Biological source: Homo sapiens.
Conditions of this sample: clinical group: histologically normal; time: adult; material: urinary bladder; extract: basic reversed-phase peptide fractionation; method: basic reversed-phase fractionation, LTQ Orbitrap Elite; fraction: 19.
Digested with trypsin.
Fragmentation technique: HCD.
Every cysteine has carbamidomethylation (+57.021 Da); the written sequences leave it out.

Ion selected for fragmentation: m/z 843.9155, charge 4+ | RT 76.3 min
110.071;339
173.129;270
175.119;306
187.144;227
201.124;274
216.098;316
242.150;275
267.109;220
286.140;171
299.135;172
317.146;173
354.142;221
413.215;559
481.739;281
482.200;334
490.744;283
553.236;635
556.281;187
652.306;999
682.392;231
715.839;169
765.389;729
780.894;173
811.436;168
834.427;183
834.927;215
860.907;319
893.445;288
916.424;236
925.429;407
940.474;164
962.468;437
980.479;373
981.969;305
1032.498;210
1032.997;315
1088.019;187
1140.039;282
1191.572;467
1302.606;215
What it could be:
- SEHQAVLQSLSQTIECLQQGGHEEGLVHEK as its M+1 isotope	0.90
PTMs: only the fixed ones | Monoisotopic mass: 3370.6212 Da | From protein: Kinesin light chain 4 (KLC4, Q9NSK0) | Species: Homo sapiens | Residues whose order the peaks leave open: S1-H3, S11-Q12, L17-Q19, G20-H22, L26-V27, H28-K30
Peaks accounted for:
110.071;339 "imm. H"
173.129;270 "int(SL-CO)"
175.119;306 "?"
187.144;227 "?"
201.124;274 "int(SL)"
216.098;316 "int(QS)"
242.150;275 "int(LQ)"
267.109;220 "int(EH)"
286.140;171 "?"
299.135;172 "int(SQT-H2O)"
317.146;173 "int(SQT)"
354.142;221 "b3"
413.215;559 "y3"
481.739;281 "b9-H2O++"
482.200;334 "b4"
490.744;283 "b9++"
553.236;635 "b5"
556.281;187 "?"
652.306;999 "b6"
682.392;231 "y6"
715.839;169 "y13-NH3++"
765.389;729 "b7"
780.894;173 "y14++"
811.436;168 "y7"
834.427;183 "?"
834.927;215 "?"
860.907;319 "y15++"
893.445;288 "b8"
916.424;236 "b25+++"
925.429;407 "y16++"
940.474;164 "y8"
962.468;437 "b9-H2O"
980.479;373 "b9"
981.969;305 "y17++"
1032.498;210 "y18++"
1032.997;315 "y18++ isotope"
1088.019;187 "y19-NH3++"
1140.039;282 "y20++"
1191.572;467 "y11"
1302.606;215 "y12-NH3"